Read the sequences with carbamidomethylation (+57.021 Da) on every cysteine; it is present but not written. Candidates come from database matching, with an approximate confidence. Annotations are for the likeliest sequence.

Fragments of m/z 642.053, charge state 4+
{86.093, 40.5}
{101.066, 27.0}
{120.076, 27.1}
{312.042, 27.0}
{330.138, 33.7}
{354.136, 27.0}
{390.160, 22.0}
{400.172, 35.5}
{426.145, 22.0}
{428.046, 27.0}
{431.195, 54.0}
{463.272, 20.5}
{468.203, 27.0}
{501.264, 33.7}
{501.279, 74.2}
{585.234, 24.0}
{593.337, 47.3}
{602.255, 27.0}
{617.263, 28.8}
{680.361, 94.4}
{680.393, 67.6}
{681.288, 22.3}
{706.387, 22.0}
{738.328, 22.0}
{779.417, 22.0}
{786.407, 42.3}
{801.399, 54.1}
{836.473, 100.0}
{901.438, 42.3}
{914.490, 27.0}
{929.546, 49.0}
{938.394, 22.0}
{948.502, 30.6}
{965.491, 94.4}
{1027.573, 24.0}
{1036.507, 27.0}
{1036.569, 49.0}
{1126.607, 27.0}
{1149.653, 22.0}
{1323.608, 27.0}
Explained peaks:
ion	m/z
y5	593.337
y6	680.361
y9	965.491
b3	330.138
b4	431.195
b6	602.255
b6-NH3	585.234
Imm-L/I	86.093
Call: NSQTGNW[Trp->Kynurenin]QAYDM[Oxidation]IAEGVSMITTK
Confidence: speculative
Other candidates: n/a

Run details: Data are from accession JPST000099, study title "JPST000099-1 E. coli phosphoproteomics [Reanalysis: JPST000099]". The biological source of the sample is Escherichia coli. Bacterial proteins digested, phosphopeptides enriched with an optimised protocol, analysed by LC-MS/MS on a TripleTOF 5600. Experimental condition: extract: phosphopeptide enrichment. Protease for the digest: trypsin. Data were collected on TripleTOF 5600.